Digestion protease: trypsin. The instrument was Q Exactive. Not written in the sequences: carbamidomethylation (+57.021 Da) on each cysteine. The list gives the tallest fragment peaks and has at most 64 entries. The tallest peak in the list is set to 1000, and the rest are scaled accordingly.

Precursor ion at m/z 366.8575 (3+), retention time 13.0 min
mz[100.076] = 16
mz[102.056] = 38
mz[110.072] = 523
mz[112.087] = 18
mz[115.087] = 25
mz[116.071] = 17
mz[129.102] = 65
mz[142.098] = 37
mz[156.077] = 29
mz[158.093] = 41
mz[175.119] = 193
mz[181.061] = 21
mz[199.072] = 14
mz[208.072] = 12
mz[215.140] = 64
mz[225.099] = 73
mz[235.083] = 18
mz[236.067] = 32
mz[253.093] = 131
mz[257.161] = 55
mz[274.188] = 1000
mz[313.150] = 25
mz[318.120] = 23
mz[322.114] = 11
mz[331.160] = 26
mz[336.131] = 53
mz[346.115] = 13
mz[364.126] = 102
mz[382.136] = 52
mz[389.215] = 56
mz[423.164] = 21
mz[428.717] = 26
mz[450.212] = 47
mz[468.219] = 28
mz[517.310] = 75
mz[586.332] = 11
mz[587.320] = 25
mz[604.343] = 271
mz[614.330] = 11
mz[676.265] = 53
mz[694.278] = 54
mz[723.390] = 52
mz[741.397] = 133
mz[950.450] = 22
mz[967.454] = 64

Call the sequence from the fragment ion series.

A neutral mass of 1097.551 Da follows from the precursor at m/z 366.8575 with charge 3+.

y-ion series, C-terminus onward, starting at 19.018 (water plus a proton):
y1 175.119: +156.101 = R
y2 274.188: +99.069 = V
y3 389.215: +115.027 = D
y4 517.310: +128.095 = K
y5 604.343: +87.033 = S
y6 741.397: +137.054 = H
From the final y ion to the whole peptide (MH+): 357.16 = a gap that this step does not resolve

Result: [357.16 Da]HSKDVR, incomplete where a mass is shown.

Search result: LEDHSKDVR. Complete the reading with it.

Gap 357.16 -> LED (357.154)
The peptide's calculated mass is 1097.547 Da.

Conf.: high
Peaks accounted for: 102.056 imm(E); 110.072 imm(H); 112.087 imm(R-NH3); 158.093 y1-NH3; 175.119 y1; 215.140 a2; 225.099 internal-HS; 253.093 internal-DH; 257.161 y2-NH3; 274.188 y2; 313.150 internal-SKD-H2O; 331.160 internal-SKD; 364.126 internal-EDH-H2O; 382.136 internal-EDH; 389.215 y3; 428.717 y7^2; 468.219 internal-DHSK; 517.310 y4; 586.332 y5-H2O; 587.320 y5-NH3; 604.343 y5; 723.390 y6-H2O; 741.397 y6; 967.454 y8-H2O